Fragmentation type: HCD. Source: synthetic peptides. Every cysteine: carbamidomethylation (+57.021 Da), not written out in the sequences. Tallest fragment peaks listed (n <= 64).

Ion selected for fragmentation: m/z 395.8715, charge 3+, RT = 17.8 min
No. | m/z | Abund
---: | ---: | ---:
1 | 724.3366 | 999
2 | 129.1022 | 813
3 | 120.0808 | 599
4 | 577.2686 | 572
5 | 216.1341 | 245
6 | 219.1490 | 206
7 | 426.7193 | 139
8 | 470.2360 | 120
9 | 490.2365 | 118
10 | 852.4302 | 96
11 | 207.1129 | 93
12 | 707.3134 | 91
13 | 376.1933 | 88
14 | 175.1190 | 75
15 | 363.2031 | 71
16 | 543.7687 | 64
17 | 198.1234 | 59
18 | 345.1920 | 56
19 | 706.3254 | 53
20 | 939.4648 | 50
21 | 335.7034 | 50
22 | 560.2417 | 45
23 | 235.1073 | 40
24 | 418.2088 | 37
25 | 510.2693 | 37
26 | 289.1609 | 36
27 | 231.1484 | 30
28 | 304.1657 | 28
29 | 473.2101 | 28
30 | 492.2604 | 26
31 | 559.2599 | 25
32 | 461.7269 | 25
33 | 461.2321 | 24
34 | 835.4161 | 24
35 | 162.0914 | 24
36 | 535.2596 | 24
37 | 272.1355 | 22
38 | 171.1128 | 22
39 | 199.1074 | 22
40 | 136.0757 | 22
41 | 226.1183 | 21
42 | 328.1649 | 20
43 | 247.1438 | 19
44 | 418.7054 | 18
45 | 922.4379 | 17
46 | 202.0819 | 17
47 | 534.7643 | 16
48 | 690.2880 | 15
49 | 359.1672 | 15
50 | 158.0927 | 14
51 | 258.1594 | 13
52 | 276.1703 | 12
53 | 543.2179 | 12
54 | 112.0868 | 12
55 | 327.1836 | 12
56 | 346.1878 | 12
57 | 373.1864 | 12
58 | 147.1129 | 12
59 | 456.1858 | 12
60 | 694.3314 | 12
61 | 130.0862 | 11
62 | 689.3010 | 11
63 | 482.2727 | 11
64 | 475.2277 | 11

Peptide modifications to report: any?
Nope.

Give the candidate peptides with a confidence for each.
VFSKFSNSNR, confident

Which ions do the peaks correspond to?
y1+ = 175.1190, y2+ = 289.1609, y3+ = 376.1933, y4+ = 490.2365, y5+ = 577.2686, y6+ = 724.3366, y7+ = 852.4302, y7++ = 426.7193, y8+ = 939.4648, y8++ = 470.2360, y9++ = 543.7687, b2+ = 247.1438, y1-NH3+ = 158.0927, y2-NH3+ = 272.1355, y3-NH3+ = 359.1672, y4-NH3+ = 473.2101, y5-H2O+ = 559.2599, y5-NH3+ = 560.2417, y6-H2O+ = 706.3254, y6-NH3+ = 707.3134, y7-NH3++ = 418.2088, y8-NH3+ = 922.4379, y8-H2O++ = 461.2321, y8-NH3++ = 461.7269, y9-H2O++ = 534.7643, y9-NH3++ = 535.2596, a2+ = 219.1490, internal SK-H2O = 198.1234, internal SN = 202.0819, internal FS-CO = 207.1129, internal SK = 216.1341, internal FS = 235.1073, internal KF = 276.1703, internal FSK-H2O = 345.1920, internal FSK = 363.2031, internal FSKF = 510.2693, immonium R-NH3 = 112.0868, immonium F = 120.0808

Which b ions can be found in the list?
b2.

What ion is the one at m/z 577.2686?
The peak at m/z 577.2686 is assigned to y5+, which represents the last 5 residues (SNSNR), charge 1+.

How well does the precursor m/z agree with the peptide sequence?
The error is -1.0 ppm, given a calculated m/z of 395.8719.

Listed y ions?
y1, y2, y3, y4, y5, y6, y7, y8 and y9.